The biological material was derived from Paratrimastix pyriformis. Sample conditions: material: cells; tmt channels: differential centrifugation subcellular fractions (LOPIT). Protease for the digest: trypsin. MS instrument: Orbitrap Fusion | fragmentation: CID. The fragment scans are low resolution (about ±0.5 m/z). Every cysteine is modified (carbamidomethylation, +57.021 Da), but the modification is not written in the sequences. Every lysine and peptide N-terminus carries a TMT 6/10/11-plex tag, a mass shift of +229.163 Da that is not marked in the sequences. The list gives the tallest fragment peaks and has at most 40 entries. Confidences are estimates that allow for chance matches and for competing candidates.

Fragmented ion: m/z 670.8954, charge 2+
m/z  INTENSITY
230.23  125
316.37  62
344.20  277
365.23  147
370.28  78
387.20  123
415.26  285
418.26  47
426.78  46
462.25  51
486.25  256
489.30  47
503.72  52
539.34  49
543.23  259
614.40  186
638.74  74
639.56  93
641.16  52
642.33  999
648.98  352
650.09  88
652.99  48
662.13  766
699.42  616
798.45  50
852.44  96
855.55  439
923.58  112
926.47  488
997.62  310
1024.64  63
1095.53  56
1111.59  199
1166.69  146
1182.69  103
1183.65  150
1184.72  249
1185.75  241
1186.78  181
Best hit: NAAGVPLATAAR - 99%
Modified residues: only the fixed ones
Chemical formula: C55[13C]4H102N17[15N]O17
Calculated mass: 1339.7775 Da
Explained intensity: 70%
Ions assigned: 418.26: y4; 489.30: y5; 699.42: y7; 798.45: y8; 855.55: y9; 926.47: y10; 997.62: y11; 344.20: b1; 415.26: b2; 486.25: b3; 543.23: b4; 642.33: b5; 852.44: b7; 923.58: b8; 1024.64: b9; 1095.53: b10; 1166.69: b11; 316.37: a1; 387.20: a2; 614.40: a5; 662.13: precursor-H2O^2